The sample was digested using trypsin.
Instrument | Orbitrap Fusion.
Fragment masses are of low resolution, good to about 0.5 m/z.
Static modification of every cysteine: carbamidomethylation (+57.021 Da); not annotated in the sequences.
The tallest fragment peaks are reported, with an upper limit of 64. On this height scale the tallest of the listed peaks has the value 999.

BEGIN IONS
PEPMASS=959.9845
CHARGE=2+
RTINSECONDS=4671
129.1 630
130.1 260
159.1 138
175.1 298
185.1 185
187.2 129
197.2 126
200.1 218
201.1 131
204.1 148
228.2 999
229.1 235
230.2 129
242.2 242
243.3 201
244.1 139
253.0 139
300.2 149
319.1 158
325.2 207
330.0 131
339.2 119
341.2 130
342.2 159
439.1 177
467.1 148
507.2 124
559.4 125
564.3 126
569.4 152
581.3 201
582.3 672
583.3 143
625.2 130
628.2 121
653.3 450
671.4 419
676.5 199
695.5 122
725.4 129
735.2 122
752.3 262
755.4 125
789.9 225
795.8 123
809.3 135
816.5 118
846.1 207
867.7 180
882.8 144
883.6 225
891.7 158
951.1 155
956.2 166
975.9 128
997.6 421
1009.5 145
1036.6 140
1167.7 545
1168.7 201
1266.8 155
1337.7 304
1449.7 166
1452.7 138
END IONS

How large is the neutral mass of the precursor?
With 1.00728 as the proton mass, (m/z − 1.00728) × 2 = 1917.954 Da.

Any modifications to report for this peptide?
No modification to report.

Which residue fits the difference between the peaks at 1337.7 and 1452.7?
Here the gap is 115.0, a match for aspartate (D) with its residue mass of 115.0.

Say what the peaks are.
y1 +R 175.1, y6 671.4, y8 +PD 883.6, y9 +N 997.6, y11 +GL 1167.7, y12 +V 1266.8, y13 +A 1337.7, y14 +D 1452.7, b4 467.1, b5 +D 582.3, b6 +A 653.3, b7 +V 752.3, b8 +G 809.3, b10 +LN 1036.6, b2-H2O 197.2, b5-H2O 564.3, a2 187.2, a6 625.2, parent-H2O 2+ 951.1, b5 isotope 583.3, y11 isotope 1168.7

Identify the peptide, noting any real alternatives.
DVDHDAVGLNPDLGNLVR - 99%

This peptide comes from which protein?
AP endonuclease, family protein 2 (MSMEG_6790, A0R760), residues 192 to 209.

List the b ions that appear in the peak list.
b4, b5, b6, b7, b8 and b10.

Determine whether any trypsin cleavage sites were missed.
Count: 0.